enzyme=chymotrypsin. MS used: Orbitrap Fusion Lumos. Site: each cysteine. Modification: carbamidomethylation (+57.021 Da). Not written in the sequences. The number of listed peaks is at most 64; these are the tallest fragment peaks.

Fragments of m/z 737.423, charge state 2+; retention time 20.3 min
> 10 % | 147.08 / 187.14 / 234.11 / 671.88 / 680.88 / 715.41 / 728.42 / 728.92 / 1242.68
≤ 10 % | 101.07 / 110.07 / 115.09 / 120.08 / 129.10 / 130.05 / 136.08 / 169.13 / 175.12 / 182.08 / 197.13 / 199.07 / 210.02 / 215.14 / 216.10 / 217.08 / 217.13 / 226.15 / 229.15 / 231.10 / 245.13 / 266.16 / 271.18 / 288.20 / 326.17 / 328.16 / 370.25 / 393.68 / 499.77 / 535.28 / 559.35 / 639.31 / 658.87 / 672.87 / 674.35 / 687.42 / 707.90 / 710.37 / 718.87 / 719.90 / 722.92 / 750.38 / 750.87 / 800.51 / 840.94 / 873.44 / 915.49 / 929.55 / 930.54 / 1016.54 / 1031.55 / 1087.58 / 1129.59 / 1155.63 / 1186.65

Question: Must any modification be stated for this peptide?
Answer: No, none.

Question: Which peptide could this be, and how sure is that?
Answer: TISSREIQTAVRL
Certainty: high, 98%
Not ruled out: nothing close

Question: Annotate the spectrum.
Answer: 288.20 -> y2 | 559.35 -> y5 | 687.42 -> y6 | 800.51 -> y7 | 929.55 -> y8 | 215.14 -> b2 | 674.35 -> b6 | 915.49 -> b8 | 1016.54 -> b9 | 1087.58 -> b10 | 1186.65 -> b11 | 671.88 -> b12^2 | 271.18 -> y2-NH3 | 370.25 -> y3-NH3 | 1155.63 -> y10-NH3 | 1242.68 -> y11-NH3 | 197.13 -> b2-H2O | 499.77 -> b9-H2O^2 | 535.28 -> b10-H2O^2 | 187.14 -> a2 | 728.42 -> parent-H2O^2 | 728.92 -> parent-NH3^2 | 101.07 -> imm Q

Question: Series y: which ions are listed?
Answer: y2, y5, y6, y7 and y8.

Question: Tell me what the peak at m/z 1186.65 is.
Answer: The peak at m/z 1186.65 is b11: the first 11 residues (TISSREIQTAV), charge 1+.

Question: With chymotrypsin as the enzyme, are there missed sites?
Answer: Missed sites: 0.